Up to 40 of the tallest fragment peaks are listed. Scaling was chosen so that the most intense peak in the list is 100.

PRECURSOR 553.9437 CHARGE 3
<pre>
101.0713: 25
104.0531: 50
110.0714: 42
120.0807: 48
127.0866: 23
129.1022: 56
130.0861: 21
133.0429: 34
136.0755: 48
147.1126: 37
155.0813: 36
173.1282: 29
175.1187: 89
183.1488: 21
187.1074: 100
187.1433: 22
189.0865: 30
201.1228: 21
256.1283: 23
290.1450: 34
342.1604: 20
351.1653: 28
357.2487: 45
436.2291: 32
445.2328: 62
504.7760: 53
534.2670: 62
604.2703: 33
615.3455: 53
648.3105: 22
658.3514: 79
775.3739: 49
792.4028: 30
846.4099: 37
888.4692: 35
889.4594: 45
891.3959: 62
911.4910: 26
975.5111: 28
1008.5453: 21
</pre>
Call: TTHYTPLAC(cam)GSNPLK - secure
Modifications: carbamidomethylation on C9 | Theoretical neutral mass: 1658.8086 Da | Error: +0.4 ppm | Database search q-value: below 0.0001 | Source protein: H/ACA ribonucleoprotein complex subunit DKC1 (DKC1, O60832) | Location: 66-80 | Organism: Homo sapiens | Measured neutral mass: 1658.809 Da | Residues whose order the peaks leave open: T1-T5, G10-N12, P13-L14
Peak identities:
- 110.07: H immonium
- 129.10: y1-H2O
- 130.09: y1-NH3
- 133.04: C(cam) immonium
- 136.08: Y immonium
- 147.11: y1
- 342.16: b6-H2O(2+)
- 351.17: b6(2+)
- 357.25: y3
- 604.27: b5
- 615.35: y6
- 775.37: y7
- 846.41: y8

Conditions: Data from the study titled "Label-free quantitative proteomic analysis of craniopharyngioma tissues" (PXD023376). Sample: Homo sapiens. Sample conditions: material: tumor tissue; clinical group: papillary craniopharyngioma. The protein sample was treated with trypsin for digestion. The mass spectrometer used was Q Exactive Plus, with HCD as the fragmentation method.